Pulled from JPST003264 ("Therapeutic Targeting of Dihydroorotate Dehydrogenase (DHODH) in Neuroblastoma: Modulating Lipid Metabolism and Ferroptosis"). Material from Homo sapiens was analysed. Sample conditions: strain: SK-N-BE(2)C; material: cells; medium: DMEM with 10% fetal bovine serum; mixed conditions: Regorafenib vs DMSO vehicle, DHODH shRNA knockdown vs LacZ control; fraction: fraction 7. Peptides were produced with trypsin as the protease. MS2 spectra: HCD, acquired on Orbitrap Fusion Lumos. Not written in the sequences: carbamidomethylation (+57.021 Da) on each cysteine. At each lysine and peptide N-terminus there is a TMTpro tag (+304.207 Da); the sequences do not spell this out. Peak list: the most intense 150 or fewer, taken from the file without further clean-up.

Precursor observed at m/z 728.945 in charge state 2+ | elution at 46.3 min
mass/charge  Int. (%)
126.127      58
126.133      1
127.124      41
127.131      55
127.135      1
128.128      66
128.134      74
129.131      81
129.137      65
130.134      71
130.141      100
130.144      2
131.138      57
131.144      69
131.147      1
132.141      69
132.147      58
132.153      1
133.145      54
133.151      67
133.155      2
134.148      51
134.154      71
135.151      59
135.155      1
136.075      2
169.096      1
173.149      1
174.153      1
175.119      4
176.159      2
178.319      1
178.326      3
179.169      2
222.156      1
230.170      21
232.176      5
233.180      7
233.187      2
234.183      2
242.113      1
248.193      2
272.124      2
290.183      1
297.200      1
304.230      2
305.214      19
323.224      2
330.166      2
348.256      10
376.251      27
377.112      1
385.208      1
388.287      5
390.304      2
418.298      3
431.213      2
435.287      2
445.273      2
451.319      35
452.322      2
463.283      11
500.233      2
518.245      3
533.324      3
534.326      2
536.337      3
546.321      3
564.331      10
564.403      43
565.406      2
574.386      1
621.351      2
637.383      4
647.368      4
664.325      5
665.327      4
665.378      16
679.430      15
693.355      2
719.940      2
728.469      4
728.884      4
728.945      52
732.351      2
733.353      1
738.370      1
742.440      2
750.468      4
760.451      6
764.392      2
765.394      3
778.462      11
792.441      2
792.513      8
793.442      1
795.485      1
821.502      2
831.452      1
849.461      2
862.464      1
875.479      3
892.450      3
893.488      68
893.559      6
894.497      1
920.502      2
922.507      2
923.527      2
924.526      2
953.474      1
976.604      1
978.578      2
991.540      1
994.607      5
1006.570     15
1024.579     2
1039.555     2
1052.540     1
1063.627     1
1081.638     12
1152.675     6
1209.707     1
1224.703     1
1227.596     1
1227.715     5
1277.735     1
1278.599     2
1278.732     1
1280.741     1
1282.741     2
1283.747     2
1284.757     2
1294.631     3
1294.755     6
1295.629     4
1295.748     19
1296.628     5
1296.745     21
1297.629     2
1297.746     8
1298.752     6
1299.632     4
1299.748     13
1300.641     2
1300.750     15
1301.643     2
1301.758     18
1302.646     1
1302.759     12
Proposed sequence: ASTTLDIK
Estimated probability: 0.99
Alternatives: none in contention
Theoretical neutral mass: 1455.8794 Da
Intensity explained: 83%
Cleavages seen: 7 of 7
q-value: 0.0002
Fragment matches: reporter = 126.127, reporter = 126.133, reporter = 127.124, reporter = 127.131, reporter = 127.135, reporter = 128.128, reporter = 128.134, reporter = 129.131, reporter = 129.137, reporter = 130.134, reporter = 130.141, reporter = 130.144, reporter = 131.138, reporter = 131.144, reporter = 131.147, reporter = 132.141, reporter = 132.147, reporter = 132.153, reporter = 133.145, reporter = 133.151, reporter = 133.155, reporter = 134.148, reporter = 134.154, reporter = 135.151, reporter = 135.155, cleaved tag = 305.214, int TLD = 330.166, a1 = 348.256, b1 = 376.251, int TTLD = 431.213, a2 = 435.287, b2-18 = 445.273, y1 = 451.319, y1 isotope = 452.322, b2 = 463.283, a3 = 536.337, b3-18 = 546.321, b3 = 564.331, y2 = 564.403, y2 isotope = 565.406, a4 = 637.383, b4-18 = 647.368, b4 = 665.378, y3 = 679.430, prec-18^2 = 719.940, prec^2 = 728.945, a5 = 750.468, b5-18 = 760.451, b5 = 778.462, y4 = 792.513, b6-18 = 875.479, b6 = 893.488, y5 = 893.559, b6 isotope = 894.497, y6-18 = 976.604, a7 = 978.578, y6 = 994.607, b7 = 1006.570, y7-18 = 1063.627, y7 = 1081.638